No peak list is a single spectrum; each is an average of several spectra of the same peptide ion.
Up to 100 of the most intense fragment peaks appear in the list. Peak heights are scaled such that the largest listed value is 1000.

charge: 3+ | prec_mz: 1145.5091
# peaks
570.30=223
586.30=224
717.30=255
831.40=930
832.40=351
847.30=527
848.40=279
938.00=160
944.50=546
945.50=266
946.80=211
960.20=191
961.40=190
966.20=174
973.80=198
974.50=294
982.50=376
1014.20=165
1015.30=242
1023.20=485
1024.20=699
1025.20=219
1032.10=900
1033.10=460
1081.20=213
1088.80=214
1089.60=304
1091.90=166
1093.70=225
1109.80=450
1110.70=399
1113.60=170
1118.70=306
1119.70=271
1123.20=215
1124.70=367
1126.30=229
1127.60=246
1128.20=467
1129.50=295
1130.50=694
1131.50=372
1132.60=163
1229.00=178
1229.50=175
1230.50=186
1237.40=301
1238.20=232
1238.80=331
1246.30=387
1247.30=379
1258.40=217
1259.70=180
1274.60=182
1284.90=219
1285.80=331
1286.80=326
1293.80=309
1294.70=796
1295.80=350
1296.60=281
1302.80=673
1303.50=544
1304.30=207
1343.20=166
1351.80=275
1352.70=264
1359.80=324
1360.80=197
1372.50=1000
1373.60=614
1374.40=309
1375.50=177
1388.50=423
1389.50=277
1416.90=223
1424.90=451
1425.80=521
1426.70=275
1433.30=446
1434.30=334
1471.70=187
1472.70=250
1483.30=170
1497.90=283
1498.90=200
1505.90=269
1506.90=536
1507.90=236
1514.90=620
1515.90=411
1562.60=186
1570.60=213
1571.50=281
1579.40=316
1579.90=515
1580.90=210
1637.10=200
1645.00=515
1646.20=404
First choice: AHIM[+15.9949]PAEFSSC[+57.0215]SLNSDEAVNQWLNFYEMK
How sure: 0.99
Chemical formula: C150H220N38O49S3
Calculated monoisotopic mass: 3433.5053 Da
Bonds covered: 12 of 28
Protein match: Ester hydrolase C11orf54 homolog (Q5U2Q3)
Residues: 216-244
Taxon: Rattus norvegicus
Residues whose order the peaks leave open: A1-E17
Fragment assignments: {"1372.50": "y10", "831.40": "y6", "1032.10": "b19^2", "1130.50": "y8", "1302.80": "b23^2", "1514.90": "b26^2", "1373.60": "y10 isotope", "944.50": "y7", "1645.00": "b28^2", "1433.30": "b25^2", "1246.30": "b22^2", "982.50": "b18^2", "1131.50": "y8 isotope", "832.40": "y6 isotope", "1359.80": "b24^2", "1579.40": "b27^2", "1505.90": "b26-H2O^2", "945.50": "y7 isotope", "717.30": "y5", "570.30": "y4", "1258.40": "y9", "946.80": "b17^2", "1471.70": "y11", "1229.50": "b11-H2O", "1113.60": "y8-NH3"}

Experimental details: Sample from Rattus norvegicus. Fragmented using CID. Fragment tolerance: 0.5 m/z.